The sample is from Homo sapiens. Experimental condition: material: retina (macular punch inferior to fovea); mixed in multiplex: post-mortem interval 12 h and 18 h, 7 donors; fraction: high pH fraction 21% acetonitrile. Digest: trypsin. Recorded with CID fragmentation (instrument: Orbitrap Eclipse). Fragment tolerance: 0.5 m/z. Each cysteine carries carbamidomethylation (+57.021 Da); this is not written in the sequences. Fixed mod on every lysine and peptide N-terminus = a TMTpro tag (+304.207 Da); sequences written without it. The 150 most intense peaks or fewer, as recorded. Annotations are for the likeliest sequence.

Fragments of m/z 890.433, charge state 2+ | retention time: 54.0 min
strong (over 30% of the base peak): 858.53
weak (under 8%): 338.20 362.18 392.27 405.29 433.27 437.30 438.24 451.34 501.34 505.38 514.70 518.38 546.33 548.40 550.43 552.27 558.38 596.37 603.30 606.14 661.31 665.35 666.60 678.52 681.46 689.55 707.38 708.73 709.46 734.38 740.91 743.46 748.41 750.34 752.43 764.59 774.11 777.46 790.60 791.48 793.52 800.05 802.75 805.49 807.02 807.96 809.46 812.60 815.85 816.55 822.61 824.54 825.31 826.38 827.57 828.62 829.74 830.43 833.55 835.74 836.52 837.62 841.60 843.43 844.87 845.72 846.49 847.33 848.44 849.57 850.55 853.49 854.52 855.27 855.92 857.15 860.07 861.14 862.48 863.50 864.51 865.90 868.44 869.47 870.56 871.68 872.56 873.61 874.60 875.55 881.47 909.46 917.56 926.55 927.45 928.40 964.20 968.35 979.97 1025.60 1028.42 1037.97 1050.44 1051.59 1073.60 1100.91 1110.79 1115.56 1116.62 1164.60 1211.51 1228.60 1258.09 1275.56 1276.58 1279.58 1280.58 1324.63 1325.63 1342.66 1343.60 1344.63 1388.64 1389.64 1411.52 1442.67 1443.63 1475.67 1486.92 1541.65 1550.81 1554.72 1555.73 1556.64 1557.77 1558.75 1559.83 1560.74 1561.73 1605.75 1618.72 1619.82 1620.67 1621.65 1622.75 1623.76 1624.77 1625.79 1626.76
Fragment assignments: y3 +VYR = 437.30 | y7 = 853.49 | b5 = 927.45 | b9 = 1343.60 | y3 13C = 438.24 | y7 13C = 854.52 | b5 13C = 928.40 | b9 13C = 1344.63
Ranked matches: {"SLCM[+15.9949]DTSLDVYR": 0.60}
Measured neutral mass: 1778.851 Da